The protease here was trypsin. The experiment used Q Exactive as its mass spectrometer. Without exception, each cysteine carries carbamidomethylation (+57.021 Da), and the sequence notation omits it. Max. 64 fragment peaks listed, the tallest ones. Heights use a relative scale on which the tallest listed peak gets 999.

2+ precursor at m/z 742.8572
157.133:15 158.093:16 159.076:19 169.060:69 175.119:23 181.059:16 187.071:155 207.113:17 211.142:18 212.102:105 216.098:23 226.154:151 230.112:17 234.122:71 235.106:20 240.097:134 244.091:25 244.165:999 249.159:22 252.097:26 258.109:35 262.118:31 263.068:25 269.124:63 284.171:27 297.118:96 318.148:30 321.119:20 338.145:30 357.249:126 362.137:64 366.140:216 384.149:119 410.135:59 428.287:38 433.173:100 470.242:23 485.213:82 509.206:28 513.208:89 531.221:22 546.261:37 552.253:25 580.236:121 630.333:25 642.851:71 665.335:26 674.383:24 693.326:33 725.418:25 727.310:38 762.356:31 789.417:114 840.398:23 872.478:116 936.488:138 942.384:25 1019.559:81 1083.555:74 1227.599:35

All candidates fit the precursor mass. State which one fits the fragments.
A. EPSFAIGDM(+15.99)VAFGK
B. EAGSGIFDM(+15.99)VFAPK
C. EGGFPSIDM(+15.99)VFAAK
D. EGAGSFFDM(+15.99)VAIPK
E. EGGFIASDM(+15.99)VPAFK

D fits best. Counting the matched b and y ions gives 1 for A, 4 for B, 2 for C, 10 for D and 2 for E.

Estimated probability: 99%
What each peak is: 159.076 is a2, 169.060 is b2-H2O, 187.071 is b2, 207.113 is int. SF-CO, 211.142 is int. IP, 216.098 is int. AGS, 226.154 is y2-H2O, 230.112 is a3, 235.106 is int. SF, 240.097 is b3-H2O, 244.165 is y2, 258.109 is b3, 263.068 is int. DM(+15.99), 297.118 is b4-H2O, 318.148 is int. M(+15.99)VA, 357.249 is y3, 362.137 is int. DM(+15.99)V, 384.149 is b5-H2O, 410.135 is int. FDM(+15.99), 428.287 is y4, 433.173 is int. DM(+15.99)VA, 509.206 is int. FDM(+15.99)V, 531.221 is b6-H2O, 674.383 is y6, 725.418 is y7-CH4SO, 789.417 is y7, 936.488 is y8, 1019.559 is y9-CH4SO, 1083.555 is y9, 1227.599 is y11